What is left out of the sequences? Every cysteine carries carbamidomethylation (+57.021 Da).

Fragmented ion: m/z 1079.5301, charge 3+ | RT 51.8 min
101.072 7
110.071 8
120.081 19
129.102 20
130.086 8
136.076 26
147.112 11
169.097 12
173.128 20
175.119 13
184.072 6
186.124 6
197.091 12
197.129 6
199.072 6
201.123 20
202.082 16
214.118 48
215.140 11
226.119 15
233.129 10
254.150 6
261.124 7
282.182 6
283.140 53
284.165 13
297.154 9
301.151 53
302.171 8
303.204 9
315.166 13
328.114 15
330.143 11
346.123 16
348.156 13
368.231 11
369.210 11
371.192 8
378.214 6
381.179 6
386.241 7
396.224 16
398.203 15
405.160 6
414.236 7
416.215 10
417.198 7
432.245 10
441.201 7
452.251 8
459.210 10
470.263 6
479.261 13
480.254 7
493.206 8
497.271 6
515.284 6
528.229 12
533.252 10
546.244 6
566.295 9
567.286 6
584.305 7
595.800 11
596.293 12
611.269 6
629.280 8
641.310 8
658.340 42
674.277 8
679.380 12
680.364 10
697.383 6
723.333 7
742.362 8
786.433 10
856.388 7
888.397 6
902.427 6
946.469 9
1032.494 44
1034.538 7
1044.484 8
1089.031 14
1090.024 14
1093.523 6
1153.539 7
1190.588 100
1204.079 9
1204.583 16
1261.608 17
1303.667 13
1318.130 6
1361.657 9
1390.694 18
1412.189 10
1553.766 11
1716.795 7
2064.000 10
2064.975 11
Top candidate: VNSLTSIDTELPYSYYSLPFCKPEEGVK
ID confidence: very high, 99%
Lower-ranked matches: none
Intensity explained: 72%; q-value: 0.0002; Precursor neutral mass: 3235.568 Da; Order not fixed by the main ion series: V1-N2, P12-Y13, S14-Y15, P23-E24, G26-V27
What each peak is:
- 120.08: immonium F
- 129.10: y1-18
- 130.09: y1-17
- 136.08: immonium Y
- 147.11: y1
- 173.13: int(SL-28)
- 184.07: int(NS-18)
- 186.12: a2
- 197.09: b2-17
- 197.13: int(LT-18)
- 201.12: int(SL)
- 202.08: int(NS)
- 214.12: b2
- 215.14: int(LT)
- 233.13: int(PY-28)
- 261.12: int(PY)
- 283.14: b3-18
- 297.15: int(NSL-18)
- 301.15: b3
- 302.17: int(SLT)
- 303.20: y3
- 315.17: int(NSL)
- 328.11: int(DTE-18)
- 330.14: int(PYS-18)
- 346.12: int(DTE)
- 348.16: int(PYS)
- 386.24: a4
- 396.22: b4-18
- 405.16: int(PFC)
- 414.24: b4
- 416.22: int(NSLT)
- 417.20: int(TSID)
- 432.25: y4
- 459.21: int(IDTE)
- 497.27: b5-18
- 515.28: b5
- 533.25: int(PFCK)
- 584.31: b6-18
- 595.80: y10^2+
- 641.31: y6-17
- 658.34: y6
- 697.38: b7-18
- 786.43: y7
- 902.43: y15^2+
- 946.47: y8
- 1032.49: y17^2+
- 1089.03: y18^2+
- 1093.52: y9
- 1153.54: y19^2+
- 1190.59: y10
- 1204.08: y20^2+
- 1204.58: y20^2+ 13C
- 1261.61: y21^2+
- 1303.67: y11
- 1318.13: y22^2+
- 1361.66: y23^2+
- 1390.69: y12
- 1412.19: y24^2+
- 1553.77: y13
- 2064.00: y17

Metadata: organism=Nicotiana benthamiana. Proteolysis was carried out with trypsin. The spectra were recorded on Q Exactive.